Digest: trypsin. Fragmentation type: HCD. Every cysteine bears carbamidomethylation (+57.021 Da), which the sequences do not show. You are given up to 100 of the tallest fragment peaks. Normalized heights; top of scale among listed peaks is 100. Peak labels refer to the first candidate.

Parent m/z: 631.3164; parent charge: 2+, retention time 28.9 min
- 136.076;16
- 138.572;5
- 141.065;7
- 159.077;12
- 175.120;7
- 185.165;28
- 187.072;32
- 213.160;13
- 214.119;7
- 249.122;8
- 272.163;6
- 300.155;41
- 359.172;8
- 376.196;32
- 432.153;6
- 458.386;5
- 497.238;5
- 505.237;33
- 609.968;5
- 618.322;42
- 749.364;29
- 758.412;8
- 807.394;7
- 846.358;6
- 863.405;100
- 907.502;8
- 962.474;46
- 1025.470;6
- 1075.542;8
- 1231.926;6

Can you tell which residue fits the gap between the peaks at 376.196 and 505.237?
They sit 129.041 apart, and that matches glutamate (E) (residue mass 129.043).

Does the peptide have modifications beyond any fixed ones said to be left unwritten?
None to report.

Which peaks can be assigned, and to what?
175.120 -> y1 +R, 376.196 -> y4 +GSG, 505.237 -> y5 +E, 618.322 -> y6 +L, 749.364 -> y7 +M, 863.405 -> y8 +N, 962.474 -> y9 +V, 1075.542 -> y10 +I, 187.072 -> b2 +GE, 300.155 -> b3 +I, 359.172 -> y4-NH3, 159.077 -> a2, 272.163 -> a3, 185.165 -> int IV-CO, 213.160 -> int IV, 214.119 -> int VN

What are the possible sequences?
GEIVNMLEGSGR
Estimated confidence: confident